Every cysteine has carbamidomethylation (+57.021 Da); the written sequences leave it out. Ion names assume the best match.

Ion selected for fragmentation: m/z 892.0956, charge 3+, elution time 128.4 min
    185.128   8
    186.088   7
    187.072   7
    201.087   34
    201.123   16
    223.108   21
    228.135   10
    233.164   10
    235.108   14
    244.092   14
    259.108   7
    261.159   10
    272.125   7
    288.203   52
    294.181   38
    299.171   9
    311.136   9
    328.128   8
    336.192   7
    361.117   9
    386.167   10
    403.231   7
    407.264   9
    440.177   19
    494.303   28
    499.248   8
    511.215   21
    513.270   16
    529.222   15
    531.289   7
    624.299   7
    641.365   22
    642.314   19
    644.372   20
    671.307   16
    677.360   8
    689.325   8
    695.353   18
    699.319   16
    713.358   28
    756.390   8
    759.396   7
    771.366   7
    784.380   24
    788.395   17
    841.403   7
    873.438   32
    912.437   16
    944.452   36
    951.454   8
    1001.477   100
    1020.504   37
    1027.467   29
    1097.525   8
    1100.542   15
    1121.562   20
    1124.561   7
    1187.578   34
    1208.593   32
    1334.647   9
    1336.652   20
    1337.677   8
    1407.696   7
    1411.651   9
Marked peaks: [(294.18, "y(2)"), (407.26, "y(3)"), (494.30, "y(4)"), (641.37, "y(5)"), (756.39, "y(6)"), (944.45, "y(8)"), (1001.48, "y(9)"), (1100.54, "y(10)"), (1187.58, "y(11)"), (1334.65, "y(12)"), (187.07, "b(2)"), (529.22, "b(6)"), (642.31, "b(7)"), (713.36, "b(8)"), (784.38, "b(9)"), (841.40, "b(10)"), (912.44, "b(11)"), (1027.47, "b(12)"), (311.14, "b(4)-H2O"), (440.18, "b(5)-H2O"), (511.22, "b(6)-H2O"), (624.30, "b(7)-H2O"), (185.13, "int(AL)"), (201.09, "int(AE)"), (201.12, "int(SL)"), (233.16, "int(LF-CO)"), (235.11, "int(FS)"), (244.09, "int(GAD)"), (261.16, "int(LF)"), (272.13, "int(AAE)"), (361.12, "int(GGMD)")]
Sequences that fit:
  EGAAEALAAGADIAEFSVGGMDFSLFK [0.99]
Modifications: none | Calculated monoisotopic mass: 2673.2632 Da | Bond coverage: 18 of 26 | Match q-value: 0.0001 | Taxon: Homo sapiens | Precursor neutral mass: 2673.265 Da

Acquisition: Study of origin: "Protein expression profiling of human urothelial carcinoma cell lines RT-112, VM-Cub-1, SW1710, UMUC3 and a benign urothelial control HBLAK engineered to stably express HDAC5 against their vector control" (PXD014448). The sample was prepared from Homo sapiens. Cells lysed in urea/thiourea/CHAPS buffer, proteins stacked in acrylamide gel, in-gel trypsin digestion; label-free LC-MS on Ultimate 3000 RSLC with 2 h gradient and Q Exactive Plus, data-dependent top10; MaxQuant LFQ. Recorded for this sample: strain: HBLAK; material: cultured cells; genotype: empty vector control; health: benign urothelial; medium: CnT-Prime epithelial culture medium. Protease for the digest: trypsin. Fragmentation was done with HCD.